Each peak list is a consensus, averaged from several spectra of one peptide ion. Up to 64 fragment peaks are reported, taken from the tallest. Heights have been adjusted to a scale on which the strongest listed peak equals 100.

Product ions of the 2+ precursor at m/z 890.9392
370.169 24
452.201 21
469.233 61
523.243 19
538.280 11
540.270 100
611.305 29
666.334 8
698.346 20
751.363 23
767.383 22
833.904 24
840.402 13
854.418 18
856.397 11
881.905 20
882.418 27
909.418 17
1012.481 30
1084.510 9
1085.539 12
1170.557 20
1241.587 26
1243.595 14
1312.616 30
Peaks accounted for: y(4)+ at 538.28 | y(6)+ at 666.33 | y(7)+ at 767.38 | y(8)+ at 854.42 | y(10)+ at 1012.48 | y(12)+ at 1170.56 | y(13)+ at 1241.59 | y(14)+ at 1312.62 | y(18)++ at 833.90 | b(4)+ at 370.17 | b(5)+ at 469.23 | b(6)+ at 540.27 | b(7)+ at 611.31 | b(8)+ at 698.35 | b(10)+ at 856.40 | b(15)+ at 1243.60 | b(5)-NH3+ at 452.20 | b(6)-NH3+ at 523.24 | b(9)-H2O+ at 751.36 | b(11)-H2O+ at 909.42 | prec-NH3++ at 882.42
Peptide: NPSAVAASASASTAGEVYK
Match probability: 99%
PTMs: none
Molecular formula: C75H121N21O29
Calculated mass: 1779.8639 Da
Residues the ladder does not order: P2-A4, A14-G15, E16-K19

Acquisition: Taxonomy: Zea mays. Fragmentation: CID.